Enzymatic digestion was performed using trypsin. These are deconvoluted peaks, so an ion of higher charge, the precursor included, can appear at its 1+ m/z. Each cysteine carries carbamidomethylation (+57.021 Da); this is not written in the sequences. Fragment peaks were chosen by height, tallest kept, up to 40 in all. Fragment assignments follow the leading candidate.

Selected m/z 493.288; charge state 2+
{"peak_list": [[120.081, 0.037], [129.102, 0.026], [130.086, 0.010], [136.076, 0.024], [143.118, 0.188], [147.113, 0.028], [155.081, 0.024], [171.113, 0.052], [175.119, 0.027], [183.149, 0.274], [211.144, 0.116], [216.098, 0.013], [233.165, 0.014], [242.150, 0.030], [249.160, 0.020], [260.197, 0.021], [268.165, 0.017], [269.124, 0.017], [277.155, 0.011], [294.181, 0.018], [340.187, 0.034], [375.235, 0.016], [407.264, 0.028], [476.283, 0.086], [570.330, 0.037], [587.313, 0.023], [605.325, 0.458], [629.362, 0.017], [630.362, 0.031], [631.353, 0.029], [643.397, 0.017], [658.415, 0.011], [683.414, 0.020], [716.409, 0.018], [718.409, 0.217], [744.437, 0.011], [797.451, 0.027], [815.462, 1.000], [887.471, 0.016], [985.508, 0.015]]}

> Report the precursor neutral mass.
Evaluating 2 × (m/z − 1.00728) gives 984.561 Da.

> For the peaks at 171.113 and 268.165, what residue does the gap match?
Gap: 97.052 | Match: proline (P) | Residue mass: 97.053

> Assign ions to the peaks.
143.12 a2, 171.11 b2, 175.12 y1, 183.15 int(IP-CO), 211.14 int(IP), 268.17 b3, 340.19 int(PIE), 375.24 y3, 476.28 y4, 587.31 y5-H2O, 605.33 y5, 718.41 y6, 797.45 y7-H2O, 815.46 y7

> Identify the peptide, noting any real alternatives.
1) GIPIETSLR (confidence 0.99)

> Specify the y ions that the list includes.
y1, y3, y4, y5, y6 and y7.

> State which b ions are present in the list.
b2 and b3.

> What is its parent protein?
Pre-mRNA-splicing factor SYF1 (LOC104248341, A0A1U7YLM7, Nicotiana sylvestris), residues 152 to 160; the same sequence is also encoded elsewhere (other genes: 2).

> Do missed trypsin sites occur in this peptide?
No missed sites.